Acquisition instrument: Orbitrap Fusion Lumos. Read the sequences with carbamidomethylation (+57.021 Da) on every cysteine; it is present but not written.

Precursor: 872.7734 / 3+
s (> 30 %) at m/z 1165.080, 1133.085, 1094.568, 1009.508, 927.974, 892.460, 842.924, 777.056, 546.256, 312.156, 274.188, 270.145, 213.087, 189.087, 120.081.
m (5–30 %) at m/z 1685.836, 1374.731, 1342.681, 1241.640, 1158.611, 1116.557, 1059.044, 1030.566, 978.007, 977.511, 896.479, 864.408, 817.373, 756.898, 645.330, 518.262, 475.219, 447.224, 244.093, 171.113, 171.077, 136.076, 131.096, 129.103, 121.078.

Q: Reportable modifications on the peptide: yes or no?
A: Yes, the peptide bears oxidation on M19.

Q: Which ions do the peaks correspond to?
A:
274.19: y2+ +VR
1094.57: y9+
1241.64: y10+ +F
1342.68: y11+ +T
756.90: y13++ +VA
842.92: y15++ +GD
892.46: y16++ +V
927.97: y17++ +A
1009.51: y18++ +Y
1059.04: y19++ +V
1116.56: y20++ +D
1165.08: y21++ +P
777.06: y21+++
189.09: b2+ +TS
1030.57: y9-CH4SO+
977.51: y18-CH4SO++
1133.09: y21-CH4SO++
171.08: b2-H2O+
270.15: b3-H2O+
171.11: internal AV
213.09: internal PD
312.16: internal VPD
475.22: internal PDVY
546.26: internal PDVYA
645.33: internal PDVYAV
120.08: F immonium
136.08: Y immonium
978.01: y18-CH4SO++ 13C

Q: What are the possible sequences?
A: {"TSVPDVYAVGDVATFPLKM[Oxidation]YGDVR": "secure"}